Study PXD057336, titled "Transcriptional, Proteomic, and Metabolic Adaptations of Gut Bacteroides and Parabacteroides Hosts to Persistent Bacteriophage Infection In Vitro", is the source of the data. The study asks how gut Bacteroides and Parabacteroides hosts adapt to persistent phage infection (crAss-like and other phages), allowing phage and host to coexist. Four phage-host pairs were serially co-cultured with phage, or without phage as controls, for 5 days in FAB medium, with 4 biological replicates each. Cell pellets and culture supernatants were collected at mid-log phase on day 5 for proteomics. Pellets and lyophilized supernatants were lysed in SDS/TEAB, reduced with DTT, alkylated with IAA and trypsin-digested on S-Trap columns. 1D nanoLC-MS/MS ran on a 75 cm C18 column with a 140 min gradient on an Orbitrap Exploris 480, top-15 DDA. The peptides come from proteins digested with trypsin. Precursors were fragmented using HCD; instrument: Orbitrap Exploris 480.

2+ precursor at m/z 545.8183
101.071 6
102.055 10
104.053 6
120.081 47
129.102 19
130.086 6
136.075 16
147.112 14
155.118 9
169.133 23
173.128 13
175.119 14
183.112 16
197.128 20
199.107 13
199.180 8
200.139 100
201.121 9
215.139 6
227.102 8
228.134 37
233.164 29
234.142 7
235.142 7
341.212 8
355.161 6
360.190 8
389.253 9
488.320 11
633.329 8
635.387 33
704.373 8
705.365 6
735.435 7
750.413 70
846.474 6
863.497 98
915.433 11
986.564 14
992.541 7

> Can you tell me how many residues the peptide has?
It contains 9 residues.

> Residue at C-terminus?
Arginine, i.e. R.

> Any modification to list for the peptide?
No, nothing to report.

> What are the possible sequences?
#1 NLLDFVITR - 0.99

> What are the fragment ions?
120.081 [imm F] | 175.119 [y1] | 197.128 [int IT-H2O] | 200.139 [a2] | 215.139 [int IT] | 228.134 [b2] | 389.253 [y3] | 488.320 [y4] | 635.387 [y5] | 750.413 [y6] | 846.474 [y7-NH3] | 863.497 [y7]

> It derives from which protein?
S41 family peptidase (DW712_10860, A0A414LBA6, Bacteroides intestinalis), residues 179 to 187 (shared; other genes: 2).

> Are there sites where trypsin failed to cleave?
The peptide contains none.

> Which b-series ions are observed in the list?
b2.